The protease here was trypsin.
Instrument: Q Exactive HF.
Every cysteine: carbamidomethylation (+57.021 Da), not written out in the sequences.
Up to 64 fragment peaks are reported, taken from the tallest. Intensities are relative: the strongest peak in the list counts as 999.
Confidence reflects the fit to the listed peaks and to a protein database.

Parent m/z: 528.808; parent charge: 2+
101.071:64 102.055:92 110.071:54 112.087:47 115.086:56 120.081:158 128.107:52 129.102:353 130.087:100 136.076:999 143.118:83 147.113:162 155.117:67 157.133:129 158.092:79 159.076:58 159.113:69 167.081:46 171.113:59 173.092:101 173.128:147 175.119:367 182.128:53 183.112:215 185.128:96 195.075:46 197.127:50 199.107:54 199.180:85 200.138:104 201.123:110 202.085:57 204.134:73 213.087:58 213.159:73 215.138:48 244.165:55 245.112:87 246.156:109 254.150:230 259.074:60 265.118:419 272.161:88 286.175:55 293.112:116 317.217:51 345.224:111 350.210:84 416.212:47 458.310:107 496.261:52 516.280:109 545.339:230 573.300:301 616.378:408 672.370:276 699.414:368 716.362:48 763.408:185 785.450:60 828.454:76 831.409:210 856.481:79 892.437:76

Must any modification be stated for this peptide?
No modifications to list.

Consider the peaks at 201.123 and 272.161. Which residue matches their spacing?
gap=71.038; residue=alanine (A); residue mass=71.037

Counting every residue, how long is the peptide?
12 residues.

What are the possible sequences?
- VTALVGPSGAGK (99%)

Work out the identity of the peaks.
y1 147.113 | y2 204.134 | y6 516.280 | y7 573.300 | y8 672.370 | y9 785.450 | y10 856.481 | b2 201.123 | b3 272.161 | y1-18 129.102 | y1-17 130.087 | b2-18 183.112 | b3-18 254.150 | a2 173.128 | a3 244.165 | TAL internal 286.175